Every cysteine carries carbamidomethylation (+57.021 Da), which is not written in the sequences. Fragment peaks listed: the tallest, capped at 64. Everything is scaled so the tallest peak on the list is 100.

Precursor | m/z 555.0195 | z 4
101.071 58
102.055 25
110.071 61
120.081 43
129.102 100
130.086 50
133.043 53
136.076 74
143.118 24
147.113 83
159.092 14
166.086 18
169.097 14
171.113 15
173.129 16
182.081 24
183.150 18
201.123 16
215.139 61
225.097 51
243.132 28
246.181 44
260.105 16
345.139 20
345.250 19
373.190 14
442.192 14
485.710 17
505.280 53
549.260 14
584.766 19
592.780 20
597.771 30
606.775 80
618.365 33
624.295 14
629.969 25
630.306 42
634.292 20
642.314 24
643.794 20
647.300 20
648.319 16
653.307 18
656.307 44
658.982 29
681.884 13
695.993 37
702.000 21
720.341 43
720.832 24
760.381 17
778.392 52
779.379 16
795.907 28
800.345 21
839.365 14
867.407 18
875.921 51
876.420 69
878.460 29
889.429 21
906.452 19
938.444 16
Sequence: LESHCAAARDTVQCLCVVK (99%)
Monoisotopic mass: 2216.0500 Da
Share of listed intensity explained: 70%
Backbone bonds with an ion: 14 of 18
Specificity: one end was not made by the enzyme
Order not shown by the fragments: A7-T11
Ions assigned: 147.113 (y1), 246.181 (y2), 345.250 (y3), 173.129 (y3++), 505.280 (y4), 618.365 (y5), 778.392 (y6), 906.452 (y7), 760.381 (y13++), 795.907 (y14++), 875.921 (y15++), 629.969 (y16+++), 658.982 (y17+++), 702.000 (y18+++), 243.132 (b2), 606.775 (b11++), 656.307 (b12++), 720.341 (b13++), 800.345 (b14++), 129.102 (y1-H2O), 130.086 (y1-NH3), 889.429 (y7-NH3), 867.407 (y15-NH3++), 597.771 (b11-H2O++), 647.300 (b12-H2O++), 215.139 (a2), 201.123 (TV internal), 225.097 (SH internal), 260.105 (CV internal), 373.190 (LCV internal), 101.071 (immonium Q), 102.055 (immonium E), 110.071 (immonium H), 133.043 (immonium C(cam)), 630.306 (y16+++ iso1), 876.420 (y15++ iso1)

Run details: The sample comes from Homo sapiens. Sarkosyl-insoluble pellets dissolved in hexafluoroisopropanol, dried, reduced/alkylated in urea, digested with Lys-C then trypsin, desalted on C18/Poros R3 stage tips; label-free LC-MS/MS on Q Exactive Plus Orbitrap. Recorded for this sample: material: brain; extract: sarkosyl-insoluble fraction; method: label-free LC-MS/MS, Q Exactive Plus. Protease for the digest: trypsin. Fragmented using HCD.